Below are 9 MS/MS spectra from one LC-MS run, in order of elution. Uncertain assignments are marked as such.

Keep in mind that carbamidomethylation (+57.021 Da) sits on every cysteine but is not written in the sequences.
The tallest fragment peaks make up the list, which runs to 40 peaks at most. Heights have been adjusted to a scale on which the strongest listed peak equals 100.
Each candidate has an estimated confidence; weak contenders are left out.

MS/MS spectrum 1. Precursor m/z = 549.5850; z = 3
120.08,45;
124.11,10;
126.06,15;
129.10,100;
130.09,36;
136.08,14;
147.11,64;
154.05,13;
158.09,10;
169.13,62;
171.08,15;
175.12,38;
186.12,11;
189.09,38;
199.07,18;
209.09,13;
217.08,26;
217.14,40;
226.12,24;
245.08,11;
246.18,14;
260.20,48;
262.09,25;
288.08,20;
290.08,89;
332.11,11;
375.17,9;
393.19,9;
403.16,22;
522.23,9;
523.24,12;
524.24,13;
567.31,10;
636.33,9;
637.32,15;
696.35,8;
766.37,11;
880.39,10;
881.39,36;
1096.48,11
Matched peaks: {"y(1) +K": 147.11, "y(2) +V": 246.18, "y(5) +SSF": 567.31, "y(6) +E": 696.35, "b(6)++": 375.17, "y(1)-H2O": 129.10, "y(1)-NH3": 130.09, "y(7)-NH3": 766.37, "y(8)-H2O": 880.39, "y(8)-NH3": 881.39, "y(10)-CH4SO": 1096.48, "a(2)": 217.14, "int(DSE)": 332.11, "imm(F)": 120.08}
Call: IMNKDM[+15.9949]DSESSFVK
Confidence in the match: moderate
Close rivals: IM[+15.9949]NKDMDSESSFVK (very low)
Same sequence; the site is what is uncertain.
Taxon: Treponema denticola

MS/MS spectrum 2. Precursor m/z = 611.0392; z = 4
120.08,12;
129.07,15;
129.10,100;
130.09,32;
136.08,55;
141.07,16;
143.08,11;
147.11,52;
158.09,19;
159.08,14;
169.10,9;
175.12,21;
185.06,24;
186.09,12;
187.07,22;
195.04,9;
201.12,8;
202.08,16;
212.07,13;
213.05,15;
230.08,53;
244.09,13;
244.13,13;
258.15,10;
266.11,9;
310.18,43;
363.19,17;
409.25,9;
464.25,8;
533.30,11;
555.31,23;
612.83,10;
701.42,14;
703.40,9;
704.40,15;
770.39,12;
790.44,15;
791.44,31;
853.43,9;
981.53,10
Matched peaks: {"y(1) +K": 147.11, "y(2) +Y": 310.18, "y(3) +V": 409.25, "y(7)": 853.43, "y(8) +K": 981.53, "y(9)++ +K": 555.31, "y(10)++ +D": 612.83, "y(13)++ +GEE": 770.39, "b(2) +DN": 230.08, "y(1)-H2O": 129.10, "y(1)-NH3": 130.09, "b(2)-H2O": 212.07, "b(2)-NH3": 213.05, "a(2)": 202.08, "int(NA-CO)": 158.09, "int(AD-CO)": 159.08, "int(NA)": 186.09, "int(AD)": 187.07, "int(DK)": 244.13, "imm(Y)": 136.08}
Call: DNVNADSSVGEEDKKTDEVVYK
Confidence in the match: high
Close rivals: nothing close
Modified residues: none
Monoisotopic mass: 2440.1242 Da
Precursor mass error: +1.4 ppm
Taxon: Treponema denticola

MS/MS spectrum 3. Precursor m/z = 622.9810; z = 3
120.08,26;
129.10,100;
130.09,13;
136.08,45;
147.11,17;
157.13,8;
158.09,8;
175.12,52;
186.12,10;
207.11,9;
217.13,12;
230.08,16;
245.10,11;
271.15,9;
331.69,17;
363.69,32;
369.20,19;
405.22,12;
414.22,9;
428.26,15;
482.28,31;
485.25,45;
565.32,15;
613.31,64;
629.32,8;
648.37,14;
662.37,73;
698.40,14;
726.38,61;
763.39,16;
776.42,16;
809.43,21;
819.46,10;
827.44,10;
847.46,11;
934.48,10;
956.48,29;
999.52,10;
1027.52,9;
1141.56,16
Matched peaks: {"y(1) +R": 175.12, "y(3) +GH": 369.20, "y(4) +L": 482.28, "y(5) +M[+15.9949]": 629.32, "y(6)++ +P": 363.69, "b(2) +NR": 271.15, "b(4) +VD": 485.25, "b(5) +Q": 613.31, "b(7) +LT": 827.44, "b(7)++": 414.22, "b(8) +E": 956.48, "b(9) +A": 1027.52, "b(10) +N": 1141.56, "y(1)-NH3": 158.09, "y(5)-CH4SO": 565.32, "y(6)-CH4SO": 662.37, "y(6)-CH4SO++": 331.69, "y(7)-CH4SO": 776.42, "y(8)-CH4SO": 847.46, "b(7)-H2O": 809.43, "b(7)-H2O++": 405.22, "int(PM[+15.9949])": 245.10}
Call: NRVDQLTEANPM[+15.9949]LGHR
Confidence in the match: very high
Close rivals: nothing close
Modified residues: oxidation on M12
Monoisotopic mass: 1865.9166 Da
Precursor mass error: +2.4 ppm
Taxon: Treponema denticola

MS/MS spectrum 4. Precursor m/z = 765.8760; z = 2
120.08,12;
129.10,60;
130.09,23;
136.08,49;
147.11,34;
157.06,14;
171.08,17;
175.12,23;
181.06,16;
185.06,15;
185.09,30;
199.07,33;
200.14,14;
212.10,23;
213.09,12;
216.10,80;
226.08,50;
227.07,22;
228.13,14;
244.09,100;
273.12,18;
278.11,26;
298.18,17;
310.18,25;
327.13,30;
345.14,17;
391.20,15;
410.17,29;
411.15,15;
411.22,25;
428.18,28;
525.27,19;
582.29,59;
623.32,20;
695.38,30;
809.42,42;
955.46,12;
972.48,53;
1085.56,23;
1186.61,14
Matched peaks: {"y(1) +K": 147.11, "y(2) +Y": 310.18, "y(3) +T": 411.22, "y(4) +N": 525.27, "y(5) +G": 582.29, "y(6) +L": 695.38, "y(7) +N": 809.42, "y(8) +Y": 972.48, "y(9) +L": 1085.56, "y(10) +T": 1186.61, "b(2) +NE": 244.09, "b(3) +T": 345.14, "y(1)-H2O": 129.10, "y(1)-NH3": 130.09, "y(8)-NH3": 955.46, "b(2)-H2O": 226.08, "b(2)-NH3": 227.07, "b(3)-H2O": 327.13, "b(4)-H2O": 428.18, "a(2)": 216.10, "int(NL-CO)": 200.14, "int(NL)": 228.13, "int(GNT)": 273.12, "int(YN)": 278.11, "imm(Y)": 136.08}
Call: NETTLYNLGNTYK
Confidence in the match: very high
Close rivals: nothing close
Modified residues: none
Monoisotopic mass: 1529.7362 Da
Precursor mass error: +0.8 ppm
Taxon: Treponema denticola

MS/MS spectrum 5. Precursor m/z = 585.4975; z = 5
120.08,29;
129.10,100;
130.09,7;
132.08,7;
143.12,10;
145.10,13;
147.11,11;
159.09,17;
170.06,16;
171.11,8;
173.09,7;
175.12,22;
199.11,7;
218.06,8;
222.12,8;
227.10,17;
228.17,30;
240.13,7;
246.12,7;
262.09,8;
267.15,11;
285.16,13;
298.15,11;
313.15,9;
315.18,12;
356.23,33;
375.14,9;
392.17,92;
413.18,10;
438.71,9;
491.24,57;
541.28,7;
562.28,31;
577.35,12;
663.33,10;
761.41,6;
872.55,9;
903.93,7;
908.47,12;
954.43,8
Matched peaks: {"y(1) +R": 175.12, "y(3) +GC": 392.17, "y(4) +V": 491.24, "y(4)++": 246.12, "y(5) +A": 562.28, "y(6) +T": 663.33, "b(2) +VK": 228.17, "b(3) +Q": 356.23, "y(3)-NH3": 375.14, "int(AV-CO)": 143.12, "int(TA-CO)": 145.10, "int(AV)": 171.11, "int(TA)": 173.09, "int(PE-CO)": 199.11, "int(GC)": 218.06, "int(PE)": 227.10, "int(PSAG)": 313.15, "int(WK)": 315.18, "int(PEW)": 413.18, "int(PEWK)": 541.28, "imm(F)": 120.08, "imm(W)": 159.09}
Call: VKQPEWKPDFGGTEIHPSAGVTAVGCR
Confidence in the match: high
Close rivals: nothing close
Modified residues: only the fixed ones
Monoisotopic mass: 2922.4447 Da
Precursor mass error: +2.2 ppm
Taxon: Treponema denticola

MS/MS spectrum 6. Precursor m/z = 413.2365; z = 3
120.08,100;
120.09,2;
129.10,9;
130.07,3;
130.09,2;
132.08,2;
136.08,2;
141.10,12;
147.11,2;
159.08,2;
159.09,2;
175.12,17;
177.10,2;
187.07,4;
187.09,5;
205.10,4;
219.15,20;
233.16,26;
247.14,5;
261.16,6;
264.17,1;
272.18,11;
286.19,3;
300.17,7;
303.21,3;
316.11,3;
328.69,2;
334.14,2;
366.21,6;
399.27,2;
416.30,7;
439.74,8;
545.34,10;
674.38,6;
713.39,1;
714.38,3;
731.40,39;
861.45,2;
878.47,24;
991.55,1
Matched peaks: {"y(1) +R": 175.12, "y(2) +K": 303.21, "y(3) +L": 416.30, "y(4) +E": 545.34, "y(5) +E": 674.38, "y(6) +G": 731.40, "y(6)++": 366.21, "y(7) +F": 878.47, "y(7)++": 439.74, "y(8) +L": 991.55, "b(2) +VF": 247.14, "y(2)-NH3": 286.19, "y(3)-NH3": 399.27, "y(4)-H2O++": 264.17, "y(5)-H2O++": 328.69, "y(6)-H2O": 713.39, "y(6)-NH3": 714.38, "y(7)-NH3": 861.45, "a(2)": 219.15, "int(GE-CO)": 159.08, "int(FG-CO)": 177.10, "int(GE)": 187.07, "int(FG)": 205.10, "int(FL-CO)": 233.16, "int(FL)": 261.16, "int(GEE)": 316.11, "int(FGE)": 334.14, "imm(F)": 120.08}
Call: VFLFGEELKR
Confidence in the match: very high
Close rivals: nothing close
Modified residues: none
Monoisotopic mass: 1236.6867 Da
Precursor mass error: +0.8 ppm
Taxon: Treponema denticola

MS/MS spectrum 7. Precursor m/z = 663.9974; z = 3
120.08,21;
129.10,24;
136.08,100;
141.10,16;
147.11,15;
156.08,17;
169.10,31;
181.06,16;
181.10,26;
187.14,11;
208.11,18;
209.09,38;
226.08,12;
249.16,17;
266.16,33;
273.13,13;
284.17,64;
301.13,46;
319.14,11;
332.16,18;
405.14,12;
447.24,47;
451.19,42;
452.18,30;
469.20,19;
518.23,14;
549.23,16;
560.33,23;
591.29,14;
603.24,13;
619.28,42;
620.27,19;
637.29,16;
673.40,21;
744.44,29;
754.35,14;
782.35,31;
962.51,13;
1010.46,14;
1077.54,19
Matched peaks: {"y(1) +K": 147.11, "y(2) +H": 284.17, "y(3) +Y": 447.24, "y(5) +LI": 673.40, "y(6) +A": 744.44, "y(8) +SM": 962.51, "y(9) +D": 1077.54, "b(4)": 469.20, "b(6) +PA": 637.29, "y(1)-H2O": 129.10, "y(2)-H2O": 266.16, "b(2)-H2O": 208.11, "b(2)-NH3": 209.09, "b(4)-H2O": 451.19, "b(4)-NH3": 452.18, "b(5)-NH3": 549.23, "b(6)-H2O": 619.28, "b(6)-NH3": 620.27, "b(7)-H2O": 782.35, "b(9)-H2O": 1010.46, "int(PA-CO)": 141.10, "int(PA)": 169.10, "int(YH-CO)": 273.13, "int(YH)": 301.13, "int(PAY)": 332.16, "int(DSMA)": 405.14, "imm(Y)": 136.08}
Call: QPENPAYLDSMALIYHK
Confidence in the match: very high
Close rivals: nothing close
Modified residues: none
Monoisotopic mass: 1988.9666 Da
Precursor mass error: +1.9 ppm
Taxon: Treponema denticola

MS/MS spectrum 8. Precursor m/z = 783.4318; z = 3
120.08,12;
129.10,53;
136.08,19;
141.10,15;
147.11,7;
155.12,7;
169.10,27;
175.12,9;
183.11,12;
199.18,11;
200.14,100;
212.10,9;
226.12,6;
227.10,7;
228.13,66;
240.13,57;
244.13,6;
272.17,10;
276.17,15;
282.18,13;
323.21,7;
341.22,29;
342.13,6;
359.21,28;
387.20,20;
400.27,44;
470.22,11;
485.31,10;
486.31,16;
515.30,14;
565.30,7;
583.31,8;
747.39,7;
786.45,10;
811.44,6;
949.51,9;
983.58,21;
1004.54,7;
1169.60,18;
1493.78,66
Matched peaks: {"y(1) +R": 175.12, "y(2) +P": 272.17, "y(3) +K": 400.27, "y(4) +D": 515.30, "y(7) +SAL": 786.45, "y(8) +Y": 949.51, "y(10) +GY": 1169.60, "y(13) +PNI": 1493.78, "y(13)++": 747.39, "y(14)++ +K": 811.44, "y(18)++": 1004.54, "b(2) +NL": 228.13, "b(3) +I": 341.22, "b(3)-H2O": 323.21, "a(2)": 200.14, "int(PA-CO)": 141.10, "int(PA)": 169.10, "int(PN)": 212.10, "int(PAA)": 240.13, "int(DK)": 244.13, "int(FK)": 276.17, "int(IPA)": 282.18, "int(PAAF)": 387.20, "imm(F)": 120.08, "imm(Y)": 136.08}
Call: NLIPAAFKPNIGYYSALDKPR
Confidence in the match: very high
Close rivals: nothing close
Modified residues: none
Monoisotopic mass: 2347.2689 Da
Precursor mass error: +2.0 ppm
Taxon: Treponema denticola

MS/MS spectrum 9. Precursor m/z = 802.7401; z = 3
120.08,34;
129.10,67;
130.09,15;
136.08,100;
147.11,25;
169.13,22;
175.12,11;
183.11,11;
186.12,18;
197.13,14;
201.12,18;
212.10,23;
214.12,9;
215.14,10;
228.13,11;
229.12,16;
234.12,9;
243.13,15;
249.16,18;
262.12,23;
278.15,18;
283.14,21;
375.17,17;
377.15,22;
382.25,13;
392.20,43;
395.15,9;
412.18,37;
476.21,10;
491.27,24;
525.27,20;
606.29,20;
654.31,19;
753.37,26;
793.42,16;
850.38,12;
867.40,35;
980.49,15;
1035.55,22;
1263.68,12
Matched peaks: {"y(1) +K": 147.11, "y(2) +M": 278.15, "y(3) +N": 392.20, "y(4) +V": 491.27, "y(5) +D": 606.29, "y(6) +F": 753.37, "y(7) +N": 867.40, "y(8) +I": 980.49, "b(2) +GK": 186.12, "b(4) +PV": 382.25, "b(8)": 793.42, "b(10) +IE": 1035.55, "y(1)-H2O": 129.10, "y(1)-NH3": 130.09, "y(3)-NH3": 375.17, "y(7)-NH3": 850.38, "b(4)-NH3++": 183.11, "int(PV-CO)": 169.13, "int(PV)": 197.13, "int(EV-CO)": 201.12, "int(PN)": 212.10, "int(VN)": 214.12, "int(EI-CO)": 215.14, "int(IN)": 228.13, "int(EV)": 229.12, "int(NF-CO)": 234.12, "int(EI)": 243.13, "int(NF)": 262.12, "int(PNA)": 283.14, "int(NFD)": 377.15, "int(PNAE)": 412.18, "int(PNAEI)": 525.27, "int(PNAEIE)": 654.31, "imm(F)": 120.08, "imm(Y)": 136.08}
Call: GKPVPNAEIEVEYINFDVNMK
Confidence in the match: very high
Close rivals: nothing close
Modified residues: none
Monoisotopic mass: 2405.1937 Da
Precursor mass error: +2.0 ppm
Taxon: Treponema denticola

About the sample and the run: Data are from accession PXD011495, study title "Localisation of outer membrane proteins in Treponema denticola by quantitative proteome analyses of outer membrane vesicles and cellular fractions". Sample species: Treponema denticola ATCC 35405. Conditions of this sample: strain: ATCC 35405. The protease here was trypsin. The instrument was Q Exactive, and the fragmentation method was HCD.